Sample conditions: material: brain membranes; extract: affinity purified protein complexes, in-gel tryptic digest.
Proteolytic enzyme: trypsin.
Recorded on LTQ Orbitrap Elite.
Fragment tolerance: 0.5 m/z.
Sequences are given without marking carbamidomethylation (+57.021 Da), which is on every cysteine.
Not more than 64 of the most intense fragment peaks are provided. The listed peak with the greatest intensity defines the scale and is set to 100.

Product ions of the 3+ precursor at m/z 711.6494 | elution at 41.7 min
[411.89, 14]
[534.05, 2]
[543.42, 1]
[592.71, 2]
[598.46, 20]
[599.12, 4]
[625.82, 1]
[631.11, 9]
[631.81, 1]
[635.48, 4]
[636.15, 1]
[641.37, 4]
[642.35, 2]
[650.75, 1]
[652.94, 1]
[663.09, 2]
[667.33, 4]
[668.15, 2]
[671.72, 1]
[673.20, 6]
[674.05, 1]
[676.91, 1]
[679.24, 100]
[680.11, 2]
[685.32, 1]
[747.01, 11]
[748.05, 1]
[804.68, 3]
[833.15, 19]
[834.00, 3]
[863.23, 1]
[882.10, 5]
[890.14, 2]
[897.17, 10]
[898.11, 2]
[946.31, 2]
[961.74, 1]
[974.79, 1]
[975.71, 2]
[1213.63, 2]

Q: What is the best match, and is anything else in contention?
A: IEKGDVS[+79.9663]EEEDFRLACR (prob. 0.98)

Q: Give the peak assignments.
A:
- 679.24: p-H3PO4+++
- 598.46: y(9)++
- 833.15: y(14)-H3PO4++
- 411.89: y(6)++
- 897.17: y(15)-H3PO4++
- 631.11: y(15)+++
- 882.10: y(14)++
- 641.37: y(16)-H3PO4+++
- 599.12: b(10)++
- 946.31: y(15)++
- 663.09: y(10)++
- 1213.63: b(11)-H3PO4